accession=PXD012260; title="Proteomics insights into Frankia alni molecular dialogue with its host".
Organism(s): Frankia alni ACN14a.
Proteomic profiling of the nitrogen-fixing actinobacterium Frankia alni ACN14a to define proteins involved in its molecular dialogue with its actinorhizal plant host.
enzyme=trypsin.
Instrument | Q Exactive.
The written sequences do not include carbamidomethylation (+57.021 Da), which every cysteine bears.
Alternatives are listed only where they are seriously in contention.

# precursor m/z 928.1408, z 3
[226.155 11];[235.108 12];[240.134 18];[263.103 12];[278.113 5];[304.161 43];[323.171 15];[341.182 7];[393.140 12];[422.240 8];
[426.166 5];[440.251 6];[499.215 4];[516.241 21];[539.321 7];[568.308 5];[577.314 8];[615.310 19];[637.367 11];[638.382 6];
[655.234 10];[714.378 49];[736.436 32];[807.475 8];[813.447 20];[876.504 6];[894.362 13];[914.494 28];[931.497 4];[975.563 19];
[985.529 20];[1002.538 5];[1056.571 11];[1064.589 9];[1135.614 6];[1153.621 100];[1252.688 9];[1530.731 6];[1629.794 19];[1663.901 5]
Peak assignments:
m/z 226.155: PK internal
m/z 235.108: a2+
m/z 240.134: PAA internal
m/z 263.103: b2+
m/z 278.113: YN internal
m/z 304.161: y2+
m/z 341.182: PAAT internal
m/z 393.140: YND internal
m/z 426.166: b3+
m/z 440.251: PAATV internal
m/z 499.215: y4-NH3+
m/z 516.241: y4+
m/z 539.321: PAATVV internal
m/z 568.308: y11-H2O++
m/z 577.314: y11++
m/z 615.310: y5+
m/z 637.367: PKPNSI internal
m/z 655.234: b5+
m/z 714.378: y6+
m/z 813.447: y7+
m/z 894.362: b8+
m/z 914.494: y8+
m/z 985.529: y9+
m/z 1056.571: y10+
m/z 1064.589: y21++
m/z 1135.614: y11-H2O+
m/z 1153.621: y11+
m/z 1252.688: y12+
m/z 1530.731: b14+
m/z 1629.794: b15+
m/z 1663.901: y16+
Proposed sequence: DFYNDPAAPKPNSIVPAATVVVPDER [high, 99%]
Chemical formula: C125H192N32O40; Calculated monoisotopic mass: 2781.3974 Da; Mass error: +1.2 ppm; Bond coverage: 15 of 25; Neutral mass: 2781.401 Da; Order not shown by the fragments: D1-F2, N4-D5, P6-A8, P9-K10, P11-I14, P23-D24, E25-R26